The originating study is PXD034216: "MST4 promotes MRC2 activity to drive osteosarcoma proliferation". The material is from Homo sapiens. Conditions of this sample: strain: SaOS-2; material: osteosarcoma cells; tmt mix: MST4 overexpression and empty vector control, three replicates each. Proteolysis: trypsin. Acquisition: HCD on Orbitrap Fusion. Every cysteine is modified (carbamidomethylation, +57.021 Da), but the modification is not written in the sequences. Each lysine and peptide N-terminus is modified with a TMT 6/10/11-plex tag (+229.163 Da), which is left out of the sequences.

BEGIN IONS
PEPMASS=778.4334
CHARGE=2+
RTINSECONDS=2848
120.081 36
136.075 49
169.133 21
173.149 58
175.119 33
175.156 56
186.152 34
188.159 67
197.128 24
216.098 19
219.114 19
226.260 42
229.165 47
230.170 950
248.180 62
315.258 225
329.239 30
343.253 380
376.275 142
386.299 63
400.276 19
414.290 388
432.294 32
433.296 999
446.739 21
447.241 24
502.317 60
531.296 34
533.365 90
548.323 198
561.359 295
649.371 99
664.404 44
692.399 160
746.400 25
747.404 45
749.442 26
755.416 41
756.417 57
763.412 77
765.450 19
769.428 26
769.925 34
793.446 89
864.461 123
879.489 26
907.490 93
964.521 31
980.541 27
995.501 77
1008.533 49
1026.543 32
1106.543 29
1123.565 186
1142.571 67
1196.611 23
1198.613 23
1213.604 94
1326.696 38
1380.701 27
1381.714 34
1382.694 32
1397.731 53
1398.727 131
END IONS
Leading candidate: LAFMTNTN[Deamidated]GK
How sure: 99%
Other contenders: n/a
Molecular formula: C63[13C]8H116N14[15N]2O20S
Theoretical neutral mass: 1554.8482 Da
Bond coverage: 9 of 9
Protein: 1-phosphatidylinositol 4,5-bisphosphate phosphodiesterase beta-4 (PLCB4, Q15147)
Protein positions: 154-163
Precursor neutral mass: 1554.852 Da
Assigned peaks:
ion	m/z
y1	376.275
y2	433.296
y3	548.323
y4	649.371
y5	763.412
y6	864.461
y7	995.501
y8	1142.571
y9	1213.604
b1	343.253
b2	414.290
b3	561.359
b4	692.399
b5	793.446
b6	907.490
b7	1008.533
b8	1123.565
y3-NH3	531.296
b8-NH3	1106.543
a1	315.258
a2	386.299
a3	533.365
a4	664.404
a5	765.450
a6	879.489
a7	980.541
parent-H2O 2+	769.428
int. TN	216.098
int. AF	219.114
imm F	120.081
whole tag	230.170
parent-H2O 2+ iso1	769.925